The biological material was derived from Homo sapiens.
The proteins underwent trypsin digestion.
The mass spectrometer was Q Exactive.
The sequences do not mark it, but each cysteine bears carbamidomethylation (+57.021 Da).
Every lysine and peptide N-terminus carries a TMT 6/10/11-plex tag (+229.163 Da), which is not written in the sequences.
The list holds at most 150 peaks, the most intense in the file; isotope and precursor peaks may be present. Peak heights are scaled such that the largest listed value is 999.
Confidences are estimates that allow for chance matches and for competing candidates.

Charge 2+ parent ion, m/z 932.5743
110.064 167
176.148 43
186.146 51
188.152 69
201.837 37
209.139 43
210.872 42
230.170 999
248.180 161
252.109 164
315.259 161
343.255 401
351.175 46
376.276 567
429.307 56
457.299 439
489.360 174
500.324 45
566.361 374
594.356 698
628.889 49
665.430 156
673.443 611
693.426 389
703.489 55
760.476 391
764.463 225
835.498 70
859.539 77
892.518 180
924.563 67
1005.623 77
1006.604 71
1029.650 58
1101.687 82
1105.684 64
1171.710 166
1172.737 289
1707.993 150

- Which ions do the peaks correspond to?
  m/z 376.28: y1 +K
m/z 489.36: y2 +L
m/z 673.44: y4 +PS
m/z 760.48: y5 +S
m/z 859.54: y6 +V
m/z 1029.65: y8 +GL
m/z 1171.71: y10 +AA
m/z 343.26: b1 +L
m/z 457.30: b2 +N
m/z 594.36: b3 +H
m/z 693.43: b4 +V
m/z 764.46: b5 +A
m/z 835.50: b6 +A
m/z 892.52: b7 +G
m/z 315.26: a1
m/z 429.31: a2
m/z 566.36: a3
m/z 665.43: a4
m/z 252.11: internal NH
m/z 351.18: internal NHV
m/z 230.17: intact tag

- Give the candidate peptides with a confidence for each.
  LNHVAAGLVSPSLK, probability 99%

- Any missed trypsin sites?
  No, none.

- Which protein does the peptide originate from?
  Serine/arginine-rich splicing factor 11 (SRSF11, Q05519), residues 198 to 211.

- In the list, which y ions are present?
  y1, y2, y4, y5, y6, y8 and y10.